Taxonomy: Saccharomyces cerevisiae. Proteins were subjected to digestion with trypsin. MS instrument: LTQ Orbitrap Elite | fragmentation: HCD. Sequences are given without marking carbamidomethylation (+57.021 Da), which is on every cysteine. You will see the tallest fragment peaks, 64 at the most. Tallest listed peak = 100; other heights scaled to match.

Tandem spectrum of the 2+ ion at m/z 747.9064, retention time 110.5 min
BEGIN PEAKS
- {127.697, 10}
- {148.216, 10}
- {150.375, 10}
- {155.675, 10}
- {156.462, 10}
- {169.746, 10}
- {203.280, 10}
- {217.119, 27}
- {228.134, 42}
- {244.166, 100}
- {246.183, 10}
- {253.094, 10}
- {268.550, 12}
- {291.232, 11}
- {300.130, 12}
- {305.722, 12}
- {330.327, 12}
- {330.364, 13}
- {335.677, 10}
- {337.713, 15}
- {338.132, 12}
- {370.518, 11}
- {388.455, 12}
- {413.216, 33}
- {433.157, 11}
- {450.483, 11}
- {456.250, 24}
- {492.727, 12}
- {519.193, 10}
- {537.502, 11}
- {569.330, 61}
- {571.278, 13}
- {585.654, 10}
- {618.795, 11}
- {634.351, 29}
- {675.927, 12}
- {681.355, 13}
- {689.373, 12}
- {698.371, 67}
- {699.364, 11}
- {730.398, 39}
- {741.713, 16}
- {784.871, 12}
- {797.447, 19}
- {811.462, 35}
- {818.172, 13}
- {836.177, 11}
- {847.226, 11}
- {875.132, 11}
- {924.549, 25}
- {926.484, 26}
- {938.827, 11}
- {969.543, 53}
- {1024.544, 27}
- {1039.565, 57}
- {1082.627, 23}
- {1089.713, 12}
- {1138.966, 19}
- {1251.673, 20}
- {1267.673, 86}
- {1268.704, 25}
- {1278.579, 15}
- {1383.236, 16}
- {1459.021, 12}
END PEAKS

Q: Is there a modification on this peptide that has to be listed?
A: Yes; succinylation on K3.

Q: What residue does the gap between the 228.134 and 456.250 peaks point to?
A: They sit 228.116 apart, and that matches lysine (K) with succinylation (residue mass 228.111).

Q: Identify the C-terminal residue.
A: Lysine, K.

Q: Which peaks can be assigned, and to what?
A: 244.166 [y2] | 1267.673 [y10] | 698.371 [y6] | 569.330 [y5] | 1039.565 [y9] | 228.134 [b2] | 811.462 [y7] | 634.351 [y10^2] | 926.484 [b7] | 924.549 [y8] | 456.250 [b3] | 797.447 [b6] | 571.278 [b4] | 681.355 [y6-NH3] | 689.373 [y11-H2O^2]

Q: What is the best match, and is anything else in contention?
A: VQK[+100.0160]DLIEPLDPK
ID confidence: 99%
Alternatives: none found

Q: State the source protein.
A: Mitochondrial genome maintenance protein MGM101 (MGM101, P32787), residues 117 to 128.

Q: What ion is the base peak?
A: The ion observed at m/z 244.166 is y2. It represents the last 2 residues (PK), charge 1+.

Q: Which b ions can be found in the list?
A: b2, b3, b4, b6 and b7.

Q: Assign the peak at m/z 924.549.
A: Ion: y8. m/z: 924.549. Corresponds to the last 8 residues (LIEPLDPK), charge 1+.